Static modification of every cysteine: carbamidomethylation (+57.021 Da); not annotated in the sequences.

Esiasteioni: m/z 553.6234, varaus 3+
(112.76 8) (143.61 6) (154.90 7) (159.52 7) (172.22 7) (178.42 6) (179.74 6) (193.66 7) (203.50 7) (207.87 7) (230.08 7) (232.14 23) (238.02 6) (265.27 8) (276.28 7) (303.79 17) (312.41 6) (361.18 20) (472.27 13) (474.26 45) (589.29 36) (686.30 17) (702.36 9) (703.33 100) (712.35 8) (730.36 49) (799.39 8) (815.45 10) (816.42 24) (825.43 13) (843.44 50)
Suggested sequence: KTELEELLNDLEGR (near certain)
Elemental formula: C70H119N19O27; Precursor error: -2.4 ppm; Explained intensity: 79%; Bond coverage: 8 of 13; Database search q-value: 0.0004; Source protein: Myosin-10-like (LOC116307794, A0A6P8J216); Residues: 905-918; Observed mass: 1657.848 Da; Order not shown by the fragments: K1-L4, G13-R14
Explained peaks: int(ND) at 230.08; y2 at 232.14; y3 at 361.18; b4 at 472.27; y4 at 474.26; y5 at 589.29; y6-NH3 at 686.30; a6 at 702.36; y6 at 703.33; b6-H2O at 712.35; b6 at 730.36; y7-NH3 at 799.39; a7 at 815.45; y7 at 816.42; b7-H2O at 825.43; b7 at 843.44

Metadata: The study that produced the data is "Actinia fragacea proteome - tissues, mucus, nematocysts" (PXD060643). The sample was obtained from Actinia fragacea. Experimental condition: extract: SDT buffer protein extract, trypsin digest. The enzyme used for digestion was trypsin. The instrument in this experiment was Q Exactive HF; ions were fragmented by HCD.